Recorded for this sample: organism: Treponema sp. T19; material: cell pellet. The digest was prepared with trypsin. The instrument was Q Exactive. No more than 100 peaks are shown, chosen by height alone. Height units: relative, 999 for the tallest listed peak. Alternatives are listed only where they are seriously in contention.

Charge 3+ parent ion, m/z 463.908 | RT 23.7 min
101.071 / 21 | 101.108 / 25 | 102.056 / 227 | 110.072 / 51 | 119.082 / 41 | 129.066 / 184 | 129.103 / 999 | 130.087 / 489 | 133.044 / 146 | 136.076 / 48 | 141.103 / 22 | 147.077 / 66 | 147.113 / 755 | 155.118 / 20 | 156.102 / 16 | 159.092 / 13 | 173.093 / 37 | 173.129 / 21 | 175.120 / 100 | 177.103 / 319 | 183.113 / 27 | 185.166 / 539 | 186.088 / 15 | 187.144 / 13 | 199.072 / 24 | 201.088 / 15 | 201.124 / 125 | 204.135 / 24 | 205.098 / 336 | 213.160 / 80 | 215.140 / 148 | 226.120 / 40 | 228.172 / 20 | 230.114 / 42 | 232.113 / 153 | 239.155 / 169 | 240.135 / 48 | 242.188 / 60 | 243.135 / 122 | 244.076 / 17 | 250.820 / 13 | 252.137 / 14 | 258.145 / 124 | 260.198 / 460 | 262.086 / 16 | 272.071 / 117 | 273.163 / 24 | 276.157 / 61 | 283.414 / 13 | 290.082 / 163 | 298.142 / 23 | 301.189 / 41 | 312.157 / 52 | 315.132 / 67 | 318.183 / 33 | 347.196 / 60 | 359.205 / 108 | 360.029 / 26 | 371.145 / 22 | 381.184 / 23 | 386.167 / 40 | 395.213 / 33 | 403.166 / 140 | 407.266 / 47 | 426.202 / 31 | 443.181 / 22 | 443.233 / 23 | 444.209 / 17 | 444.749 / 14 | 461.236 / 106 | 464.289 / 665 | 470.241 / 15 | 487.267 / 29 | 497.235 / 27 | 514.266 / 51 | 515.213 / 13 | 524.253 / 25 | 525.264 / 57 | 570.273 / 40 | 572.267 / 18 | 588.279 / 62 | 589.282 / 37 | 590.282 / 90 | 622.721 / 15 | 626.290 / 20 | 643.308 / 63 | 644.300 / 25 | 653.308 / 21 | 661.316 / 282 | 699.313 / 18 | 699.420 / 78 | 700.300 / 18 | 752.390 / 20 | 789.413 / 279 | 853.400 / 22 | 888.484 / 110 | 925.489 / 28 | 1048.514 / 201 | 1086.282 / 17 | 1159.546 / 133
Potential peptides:
#1 VLEC[+57.0215]VKAENAEK (0.99)
Modifications: carbamidomethylation on C4; Elemental formula: C58H100N16O21S; Calculated mass: 1388.6970 Da; Explained intensity: 51%; Cleavages seen: 10 of 11; Order not shown by the fragments: V1-L2
Explained peaks:
| m/z | ion |
|---|---|
| 101.11 | immonium K |
| 102.06 | immonium E |
| 129.10 | y1-H2O+ |
| 130.09 | y1-NH3+ |
| 133.04 | immonium C(cam) |
| 147.11 | y1+ |
| 185.17 | a2+ |
| 213.16 | b2+ |
| 258.15 | y2-H2O+ |
| 276.16 | y2+ |
| 315.13 | internal-AEN |
| 347.20 | y3+ |
| 386.17 | internal-AENA |
| 395.21 | y7++ |
| 403.17 | internal-LEC[+57.0215] |
| 443.23 | y4-H2O+ |
| 444.21 | y4-NH3+ |
| 444.75 | y8++ |
| 461.24 | y4+ |
| 572.27 | y5-H2O+ |
| 590.28 | y5+ |
| 643.31 | y6-H2O+ |
| 644.30 | y6-NH3+ |
| 661.32 | y6+ |
| 789.41 | y7+ |
| 888.48 | y8+ |
| 1048.51 | y9+ |
| 1159.55 | y10-H2O+ |